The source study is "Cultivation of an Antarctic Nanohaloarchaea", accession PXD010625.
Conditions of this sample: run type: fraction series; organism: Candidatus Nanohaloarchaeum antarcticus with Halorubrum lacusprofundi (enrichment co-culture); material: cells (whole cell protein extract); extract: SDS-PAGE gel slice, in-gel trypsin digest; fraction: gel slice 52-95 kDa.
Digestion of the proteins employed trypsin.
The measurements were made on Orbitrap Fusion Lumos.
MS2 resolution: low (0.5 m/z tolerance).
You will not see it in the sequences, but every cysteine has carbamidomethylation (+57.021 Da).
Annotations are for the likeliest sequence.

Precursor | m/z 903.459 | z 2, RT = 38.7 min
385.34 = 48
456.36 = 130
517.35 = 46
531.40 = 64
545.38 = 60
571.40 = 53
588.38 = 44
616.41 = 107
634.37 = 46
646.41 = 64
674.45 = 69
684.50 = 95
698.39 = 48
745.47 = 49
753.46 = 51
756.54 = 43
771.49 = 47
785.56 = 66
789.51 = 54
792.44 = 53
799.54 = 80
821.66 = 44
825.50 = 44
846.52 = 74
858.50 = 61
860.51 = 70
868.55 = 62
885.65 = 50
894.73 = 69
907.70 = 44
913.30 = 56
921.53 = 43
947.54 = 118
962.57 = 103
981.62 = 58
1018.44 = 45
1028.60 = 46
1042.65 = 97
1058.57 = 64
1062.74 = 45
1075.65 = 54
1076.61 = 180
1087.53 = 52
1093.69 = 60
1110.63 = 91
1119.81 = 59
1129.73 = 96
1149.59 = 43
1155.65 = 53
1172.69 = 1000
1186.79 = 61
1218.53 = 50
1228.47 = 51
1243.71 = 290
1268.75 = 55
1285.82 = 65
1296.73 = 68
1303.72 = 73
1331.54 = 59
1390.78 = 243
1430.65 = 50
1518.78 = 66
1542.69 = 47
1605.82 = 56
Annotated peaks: 385.34 y3, 456.36 y4, 545.38 b6-H2O, 571.40 y5, 616.41 b7-H2O, 634.37 b7, 684.50 y6, 799.54 y7, 962.57 y8, 1058.57 y9-NH3, 1075.65 y9, 1155.65 y10-NH3, 1172.69 y10, 1243.71 y11, 1390.78 y12, 1518.78 b15
Suggested sequence: AGTGEFAPLYDLDAPLR
Reliability: confident, 99%
Next best: -
Chemical formula: C82H124N20O26 | Observed mass: 1804.903 Da | Residues whose order the peaks leave open: A1-E5, L16-R17